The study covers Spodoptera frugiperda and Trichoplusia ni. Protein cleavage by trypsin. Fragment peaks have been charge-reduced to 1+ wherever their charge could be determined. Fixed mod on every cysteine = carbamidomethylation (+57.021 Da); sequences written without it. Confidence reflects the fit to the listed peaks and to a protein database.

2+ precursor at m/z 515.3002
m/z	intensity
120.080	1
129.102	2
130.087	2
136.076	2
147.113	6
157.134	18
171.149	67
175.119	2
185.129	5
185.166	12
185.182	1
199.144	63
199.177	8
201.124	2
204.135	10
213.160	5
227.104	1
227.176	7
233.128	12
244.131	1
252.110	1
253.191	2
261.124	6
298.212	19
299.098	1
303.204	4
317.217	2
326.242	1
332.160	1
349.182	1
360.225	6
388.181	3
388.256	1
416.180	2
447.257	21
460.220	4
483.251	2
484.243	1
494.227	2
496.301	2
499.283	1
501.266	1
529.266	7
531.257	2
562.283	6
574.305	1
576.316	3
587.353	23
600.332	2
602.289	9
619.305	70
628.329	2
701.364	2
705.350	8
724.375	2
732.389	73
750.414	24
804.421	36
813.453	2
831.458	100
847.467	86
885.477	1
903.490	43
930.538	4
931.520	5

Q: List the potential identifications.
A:
1. VVVLGDSGVGK | confident, 99%

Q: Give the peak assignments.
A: 147.113 [y1+], 204.135 [y2+], 303.204 [y3+], 360.225 [y4+], 447.257 [y5+], 562.283 [y6+], 619.305 [y7+], 732.389 [y8+], 831.458 [y9+], 199.144 [b2+], 298.212 [b3+], 129.102 [y1-H2O+], 130.087 [y1-NH3+], 813.453 [y9-H2O+], 171.149 [a2+], 185.166 [internal VL-CO], 213.160 [internal VL], 244.131 [internal SGV]